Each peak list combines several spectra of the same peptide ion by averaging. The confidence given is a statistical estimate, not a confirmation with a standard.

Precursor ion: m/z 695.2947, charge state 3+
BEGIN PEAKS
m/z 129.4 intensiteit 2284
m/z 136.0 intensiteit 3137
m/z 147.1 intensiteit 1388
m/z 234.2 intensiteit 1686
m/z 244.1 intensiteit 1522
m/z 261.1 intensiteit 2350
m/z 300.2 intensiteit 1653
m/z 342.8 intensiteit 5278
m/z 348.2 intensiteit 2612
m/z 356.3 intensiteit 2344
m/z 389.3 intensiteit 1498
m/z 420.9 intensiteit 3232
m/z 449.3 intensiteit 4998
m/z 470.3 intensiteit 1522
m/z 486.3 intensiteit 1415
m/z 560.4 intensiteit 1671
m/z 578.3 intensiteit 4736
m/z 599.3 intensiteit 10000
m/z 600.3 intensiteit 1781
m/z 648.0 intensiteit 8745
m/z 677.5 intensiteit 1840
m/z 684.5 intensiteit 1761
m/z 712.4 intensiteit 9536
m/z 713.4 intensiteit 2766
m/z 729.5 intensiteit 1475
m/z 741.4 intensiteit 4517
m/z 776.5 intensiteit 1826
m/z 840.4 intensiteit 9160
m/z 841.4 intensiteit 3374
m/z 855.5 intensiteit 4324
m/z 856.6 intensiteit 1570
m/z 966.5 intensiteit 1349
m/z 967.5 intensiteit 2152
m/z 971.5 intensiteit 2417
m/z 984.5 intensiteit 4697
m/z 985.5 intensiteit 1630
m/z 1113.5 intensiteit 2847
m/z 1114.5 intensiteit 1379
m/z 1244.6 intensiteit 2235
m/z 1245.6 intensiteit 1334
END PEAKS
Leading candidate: M[Oxidation]AHNEIQMEENYETNSK
Probability: 99%
Theoretical neutral mass: 2082.8623 Da | Matched intensity: 77% | Cleavages seen: 14 of 16
Explained peaks:
147.1 → y1
234.2 → y2
348.2 → y3
449.3 → y4
578.3 → y5
741.4 → y6
855.5 → y7
984.5 → y8
1113.5 → y9
1244.6 → y10
356.3 → b3
470.3 → b4
599.3 → b5
300.2 → b5^2
712.4 → b6
840.4 → b7
420.9 → b7^2
971.5 → b8
486.3 → b8^2
560.4 → y5-18
966.5 → y8-18
684.5 → a6
136.0 → imm. Y
600.3 → b5+i
713.4 → b6+i
841.4 → b7+i
856.6 → y7+i
985.5 → y8+i
1114.5 → y9+i
1245.6 → y10+i

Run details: Species of origin: Zea mays. How were the ions fragmented? By HCD. The fragment scans are low resolution (about ±0.5 m/z).